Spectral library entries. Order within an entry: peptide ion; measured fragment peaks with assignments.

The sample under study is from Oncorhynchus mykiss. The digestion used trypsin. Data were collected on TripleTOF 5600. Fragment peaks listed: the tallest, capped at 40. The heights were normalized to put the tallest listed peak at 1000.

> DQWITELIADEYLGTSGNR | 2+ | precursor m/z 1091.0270
215.139=473
228.131=398
229.106=398
231.113=319
244.096=1000 "b2"
268.171=319
294.135=315
300.163=394
310.139=315
344.180=319 "internal ITE"
366.186=634
385.150=398
414.232=398
430.174=477 "b3"
431.228=315
433.219=319 "y4"
453.240=320
459.197=394
543.253=398 "b4"
591.291=551 "y6"
609.313=315
643.321=394
654.342=389
668.324=315
687.334=398 "y7-NH3"
705.369=320
720.288=319
867.425=713 "y8"
884.417=315
996.461=394 "y9"
998.490=315
1111.486=473 "y10"
1166.555=315
1172.570=394
1182.502=481
1182.568=333
1183.529=725
1295.620=477 "y12"
1395.662=315
1408.724=555 "y13"
Certainty: 99%

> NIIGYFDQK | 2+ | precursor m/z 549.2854
200.141=720 "a2"
201.122=67
207.115=66
211.148=67
215.129=44
221.094=45
228.133=357 "b2"
258.148=257 "y2-NH3"
275.172=156 "y2"
278.117=66
297.127=89
390.196=156 "y3"
449.283=89
460.310=154
506.322=89
507.251=89
524.274=88
537.276=111 "y4"
540.279=131 "precursor-H2O(2+)"
573.392=200
578.274=66
596.251=66
686.478=111
700.322=176 "y5"
707.399=66
757.349=921 "y6"
783.527=991
784.102=45
784.558=88
799.480=66
803.435=44
827.326=44
852.443=66
853.426=67
854.411=45
870.439=1000 "y7"
871.482=89
897.401=44
918.428=44
1040.548=66
Certainty: 99%

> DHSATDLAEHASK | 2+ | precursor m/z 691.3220
225.098=257 "a2"
235.089=76
236.071=76
253.093=1000 "b2"
278.111=76
301.177=76
322.116=127 "b3-H2O"
340.130=178 "b3"
393.146=120 "b4-H2O"
411.164=127 "b4"
442.244=153 "y4"
528.284=102
571.291=107 "y5"
574.753=76 "b11(2+)"
575.240=76
624.788=76
627.234=129 "b6"
642.333=127 "y6"
663.373=76
735.376=86
738.346=76
755.400=102 "y7"
797.388=76
825.386=102
870.426=102 "y8"
897.424=102
922.377=76 "b9-H2O"
940.371=76
940.440=102
966.445=76
971.473=307 "y9"
1024.515=76 "y10-H2O"
1042.519=255 "y10"
1043.542=76
1094.514=76
1129.547=569 "y11"
1130.514=178
1138.517=127
1139.500=308
1363.626=153
Certainty: 99%

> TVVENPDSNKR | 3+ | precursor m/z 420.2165
201.123=85 "b2"
211.111=23
212.101=23
213.089=46
221.129=23
229.116=23
231.111=23
240.130=39
275.116=35
287.851=101
289.981=62
305.863=85
311.173=46
315.853=127
323.871=156
347.821=662
365.828=1000
368.184=50
375.821=251
383.845=135
401.845=66
415.708=155 "y7(2+)"
480.233=74 "y8(2+)"
504.288=85 "y4"
508.279=68
529.765=491 "y9(2+)"
590.281=74
600.368=39
619.311=50 "y5"
627.260=58
637.325=39
643.336=39
667.316=27
692.271=35
698.354=23 "y6-H2O"
703.421=23
716.380=221
721.235=24
817.416=89
830.412=119 "y7"
Certainty: 99%